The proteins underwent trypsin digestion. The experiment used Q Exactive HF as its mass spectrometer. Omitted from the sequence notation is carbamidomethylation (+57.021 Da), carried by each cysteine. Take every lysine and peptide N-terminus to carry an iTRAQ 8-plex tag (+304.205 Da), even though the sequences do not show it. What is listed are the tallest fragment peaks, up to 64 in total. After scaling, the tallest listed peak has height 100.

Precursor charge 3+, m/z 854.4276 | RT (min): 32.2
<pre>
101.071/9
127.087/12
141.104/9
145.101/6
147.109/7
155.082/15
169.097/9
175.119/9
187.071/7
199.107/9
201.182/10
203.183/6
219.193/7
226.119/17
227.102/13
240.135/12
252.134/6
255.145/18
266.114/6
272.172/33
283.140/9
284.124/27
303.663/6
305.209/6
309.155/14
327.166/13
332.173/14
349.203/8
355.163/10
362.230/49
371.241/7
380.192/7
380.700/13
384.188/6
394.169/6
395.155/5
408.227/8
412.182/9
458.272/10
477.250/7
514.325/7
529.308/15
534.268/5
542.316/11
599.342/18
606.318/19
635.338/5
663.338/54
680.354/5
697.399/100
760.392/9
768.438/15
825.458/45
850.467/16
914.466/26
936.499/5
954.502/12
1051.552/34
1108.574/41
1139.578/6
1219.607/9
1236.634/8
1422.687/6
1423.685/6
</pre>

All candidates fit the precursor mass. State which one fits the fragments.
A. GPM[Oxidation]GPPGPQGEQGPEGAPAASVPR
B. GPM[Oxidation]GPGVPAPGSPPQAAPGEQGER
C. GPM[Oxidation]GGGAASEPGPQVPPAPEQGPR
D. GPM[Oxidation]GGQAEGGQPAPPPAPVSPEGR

A, peptide GPM[Oxidation]GPPGPQGEQGPEGAPAASVPR. Matched fragment ions of the b and y series: 20 for A, 5 for B, 5 for C and 4 for D.

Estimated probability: 0.99
Fragment matches: Imm-Q 101.07, GP-CO internal 127.09, GP internal 155.08, AP internal 169.10, y1 175.12, GE internal 187.07, PE-CO internal 199.11, PQ internal 226.12, PE internal 227.10, APA internal 240.14, GPP internal 252.13, y2-NH3 255.15, GPE-H2O internal 266.11, y2 272.17, GPQ internal 283.14, GPE internal 284.12, GPPG internal 309.16, PAAS internal 327.17, y7^2+ 349.20, PEGA internal 355.16, b1 362.23, y3 371.24, PGPQ internal 380.19, PQGE internal 412.18, y4 458.27, y5 529.31, PPGPQG internal 534.27, b4-CH4SO 599.34, b3 606.32, b4 663.34, y7 697.40, b5 760.39, y8 768.44, y9 825.46, b7-CH4SO 850.47, b7 914.47, y10-H2O 936.50, y10 954.50, y11 1051.55, y12 1108.57, b9 1139.58, y13-NH3 1219.61, y13 1236.63, y15 1422.69, y15 isotope 1423.69